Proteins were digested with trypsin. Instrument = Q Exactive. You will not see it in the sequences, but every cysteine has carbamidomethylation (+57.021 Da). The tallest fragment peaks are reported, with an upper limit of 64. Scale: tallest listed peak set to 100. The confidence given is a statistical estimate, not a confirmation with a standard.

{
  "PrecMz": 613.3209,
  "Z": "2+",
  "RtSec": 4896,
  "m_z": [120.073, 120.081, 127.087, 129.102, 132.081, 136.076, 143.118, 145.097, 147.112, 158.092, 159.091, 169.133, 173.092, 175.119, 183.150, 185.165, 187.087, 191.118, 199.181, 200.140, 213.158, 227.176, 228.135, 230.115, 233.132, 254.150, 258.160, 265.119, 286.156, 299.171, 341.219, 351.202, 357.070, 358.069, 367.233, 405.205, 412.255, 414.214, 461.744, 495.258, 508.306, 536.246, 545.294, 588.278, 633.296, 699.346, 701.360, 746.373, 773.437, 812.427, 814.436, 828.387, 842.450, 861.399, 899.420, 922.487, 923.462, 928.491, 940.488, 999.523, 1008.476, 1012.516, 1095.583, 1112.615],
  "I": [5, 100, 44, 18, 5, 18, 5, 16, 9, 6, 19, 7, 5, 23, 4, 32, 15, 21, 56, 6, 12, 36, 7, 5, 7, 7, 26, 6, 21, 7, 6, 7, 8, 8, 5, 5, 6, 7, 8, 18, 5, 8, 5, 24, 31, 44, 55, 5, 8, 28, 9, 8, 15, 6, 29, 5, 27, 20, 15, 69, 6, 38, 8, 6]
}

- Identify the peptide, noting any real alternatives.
  VWQIGFGSGFK
How sure: 0.99
Other candidates: none

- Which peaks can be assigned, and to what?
  imm. F at 120.081; y1-H2O at 129.102; y1 at 147.112; imm. W at 159.091; a2 at 258.160; b2 at 286.156; internal QIG at 299.171; y3 at 351.202; b3 at 414.214; y9-H2O++ at 461.744; y5 at 495.258; y7 at 699.346; y8 at 812.427; y9-H2O at 922.487; y9-NH3 at 923.462; y9 at 940.488
Probably co-isolated: LLANILYSYR/2 at m/z 613.35, with y1 at 175.119; b2 at 227.176; b4 at 412.255; y4 at 588.278; y5 at 701.360; y7 at 928.491; y8 at 999.523; y9 at 1112.615